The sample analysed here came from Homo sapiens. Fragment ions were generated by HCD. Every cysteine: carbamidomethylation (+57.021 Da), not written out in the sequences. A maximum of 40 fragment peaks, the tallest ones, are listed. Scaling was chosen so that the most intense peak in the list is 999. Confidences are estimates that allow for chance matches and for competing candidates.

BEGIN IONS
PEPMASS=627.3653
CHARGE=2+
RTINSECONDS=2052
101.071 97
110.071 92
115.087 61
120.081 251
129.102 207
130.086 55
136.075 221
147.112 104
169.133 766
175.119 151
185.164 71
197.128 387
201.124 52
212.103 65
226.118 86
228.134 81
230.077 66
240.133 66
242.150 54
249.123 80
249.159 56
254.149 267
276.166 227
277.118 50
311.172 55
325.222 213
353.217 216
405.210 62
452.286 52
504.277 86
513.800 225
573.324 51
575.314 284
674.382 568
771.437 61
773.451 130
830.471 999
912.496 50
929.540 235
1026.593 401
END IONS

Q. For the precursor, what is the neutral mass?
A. It is 1252.716 Da, since (m/z − 1.00728) × 2 gives that value.

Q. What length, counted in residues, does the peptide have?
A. A total of 13 residues.

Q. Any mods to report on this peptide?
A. No modification to report.

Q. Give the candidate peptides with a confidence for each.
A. GGIPVGVVAVETR
Match confidence: 99%

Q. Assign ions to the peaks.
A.
y1	175.119
y2	276.166
y3	405.210
y4	504.277
y5	575.314
y6	674.382
y7	773.451
y8	830.471
y9	929.540
y10	1026.593
y10++	513.800
b3	228.134
int(PV-CO)	169.133
int(PV)	197.128
int(PVG)	254.149
int(PVGV)	353.217
int(PVGVV)	452.286